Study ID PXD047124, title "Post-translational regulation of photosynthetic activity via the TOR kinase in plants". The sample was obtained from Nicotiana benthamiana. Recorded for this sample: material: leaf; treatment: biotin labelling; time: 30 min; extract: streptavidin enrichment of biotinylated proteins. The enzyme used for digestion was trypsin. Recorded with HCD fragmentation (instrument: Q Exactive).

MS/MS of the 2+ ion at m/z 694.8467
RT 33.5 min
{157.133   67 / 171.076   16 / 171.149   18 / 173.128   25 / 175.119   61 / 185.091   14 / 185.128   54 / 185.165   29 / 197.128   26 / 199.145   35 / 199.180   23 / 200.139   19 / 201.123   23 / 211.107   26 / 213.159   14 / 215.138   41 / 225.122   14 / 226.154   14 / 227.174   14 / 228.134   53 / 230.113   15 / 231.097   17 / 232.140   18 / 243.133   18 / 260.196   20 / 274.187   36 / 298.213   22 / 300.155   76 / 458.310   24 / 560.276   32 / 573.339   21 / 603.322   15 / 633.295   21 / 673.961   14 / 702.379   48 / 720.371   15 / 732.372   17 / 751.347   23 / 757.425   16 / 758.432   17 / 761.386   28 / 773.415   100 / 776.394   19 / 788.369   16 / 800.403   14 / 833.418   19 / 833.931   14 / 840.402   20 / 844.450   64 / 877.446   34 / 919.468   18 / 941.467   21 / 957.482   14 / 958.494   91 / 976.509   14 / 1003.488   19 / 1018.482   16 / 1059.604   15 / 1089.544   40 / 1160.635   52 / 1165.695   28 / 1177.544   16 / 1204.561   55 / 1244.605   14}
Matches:
1. ALDMNAAEDAIVR	99%
Modified residues: none
Formula: C57H97N17O21S
Theoretical neutral mass: 1387.6766 Da
Precursor mass error: +1.6 ppm
Explained intensity: 44%
Order not shown by the fragments: A1-L2, A10-I11
Identified fragments:
{157.133   67 [a2] / 171.076   16 [?] / 171.149   18 [?] / 173.128   25 [?] / 175.119   61 [y1] / 185.091   14 [?] / 185.128   54 [b2] / 185.165   29 [int. IV-CO] / 197.128   26 [?] / 199.145   35 [?] / 199.180   23 [?] / 200.139   19 [?] / 201.123   23 [?] / 211.107   26 [?] / 213.159   14 [int. IV] / 215.138   41 [?] / 225.122   14 [?] / 226.154   14 [?] / 227.174   14 [?] / 228.134   53 [?] / 230.113   15 [?] / 231.097   17 [?] / 232.140   18 [?] / 243.133   18 [?] / 260.196   20 [?] / 274.187   36 [y2] / 298.213   22 [?] / 300.155   76 [b3] / 458.310   24 [y4] / 560.276   32 [?] / 573.339   21 [y5] / 603.322   15 [?] / 633.295   21 [?] / 673.961   14 [?] / 702.379   48 [y6] / 720.371   15 [?] / 732.372   17 [?] / 751.347   23 [?] / 757.425   16 [?] / 758.432   17 [?] / 761.386   28 [?] / 773.415   100 [y7] / 776.394   19 [?] / 788.369   16 [?] / 800.403   14 [?] / 833.418   19 [?] / 833.931   14 [?] / 840.402   20 [?] / 844.450   64 [y8] / 877.446   34 [?] / 919.468   18 [?] / 941.467   21 [y9-NH3] / 957.482   14 [?] / 958.494   91 [y9] / 976.509   14 [?] / 1003.488   19 [?] / 1018.482   16 [?] / 1059.604   15 [?] / 1089.544   40 [y10] / 1160.635   52 [?] / 1165.695   28 [?] / 1177.544   16 [?] / 1204.561   55 [y11] / 1244.605   14 [?]}